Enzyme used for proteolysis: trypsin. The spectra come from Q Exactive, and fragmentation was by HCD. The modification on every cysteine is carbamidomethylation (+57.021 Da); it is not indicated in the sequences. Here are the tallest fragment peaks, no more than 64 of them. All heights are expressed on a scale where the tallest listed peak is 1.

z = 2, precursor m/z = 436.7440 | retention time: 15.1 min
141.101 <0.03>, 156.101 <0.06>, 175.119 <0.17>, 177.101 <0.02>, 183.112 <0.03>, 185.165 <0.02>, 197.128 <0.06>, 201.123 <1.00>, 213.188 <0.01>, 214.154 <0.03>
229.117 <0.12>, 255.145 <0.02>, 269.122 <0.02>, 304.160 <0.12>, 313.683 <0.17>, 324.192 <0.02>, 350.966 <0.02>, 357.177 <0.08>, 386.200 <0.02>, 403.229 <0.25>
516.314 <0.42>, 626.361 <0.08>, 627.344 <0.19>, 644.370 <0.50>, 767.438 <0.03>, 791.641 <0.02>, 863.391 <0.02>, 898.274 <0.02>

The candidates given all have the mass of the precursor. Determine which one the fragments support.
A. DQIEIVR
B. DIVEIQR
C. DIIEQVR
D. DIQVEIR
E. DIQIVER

The peptide is DIQIVER (E). Matched b and y ions per candidate: 3 for A, 3 for B, 3 for C, 5 for D and 7 for E.

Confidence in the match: 99%
Fragment ions: 201.123 a2, 644.370 y5, 516.314 y4, 403.229 y3, 627.344 y5-NH3, 313.683 y5-H2O(2+), 175.119 y1, 229.117 b2, 304.160 y2, 357.177 b3, 626.361 y5-H2O, 386.200 y3-NH3